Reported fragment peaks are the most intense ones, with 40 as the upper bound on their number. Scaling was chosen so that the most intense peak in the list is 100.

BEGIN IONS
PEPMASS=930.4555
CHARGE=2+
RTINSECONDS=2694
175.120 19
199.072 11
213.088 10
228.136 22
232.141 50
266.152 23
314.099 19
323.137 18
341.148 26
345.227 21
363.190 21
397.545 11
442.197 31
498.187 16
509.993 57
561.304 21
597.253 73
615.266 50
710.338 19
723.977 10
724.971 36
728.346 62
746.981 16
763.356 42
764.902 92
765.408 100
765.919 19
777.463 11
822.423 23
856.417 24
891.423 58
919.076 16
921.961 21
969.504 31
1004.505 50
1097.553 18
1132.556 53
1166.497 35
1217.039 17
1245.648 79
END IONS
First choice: DTDPSVLQLQSDSELGR (0.99)
Molecular formula: C76H126N22O32; Theoretical neutral mass: 1858.8908 Da; Cleavages seen: 11 of 16; Organism: Homo sapiens
What each peak is: 175.120 is y1; 232.141 is y2; 345.227 is y3; 561.304 is y5; 763.356 is y7; 891.423 is y8; 1004.505 is y9; 1132.556 is y10; 1245.648 is y11; 764.902 is y14^2; 822.423 is y15^2; 615.266 is b6; 728.346 is b7; 856.417 is b8; 969.504 is b9; 1097.553 is b10; 199.072 is b2-18; 314.099 is b3-18; 498.187 is b5-18; 597.253 is b6-18; 710.338 is b7-18; 213.088 is int(DP); 765.408 is y14^2 M+1

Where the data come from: Organism of origin: Homo sapiens. How were the ions fragmented? By HCD.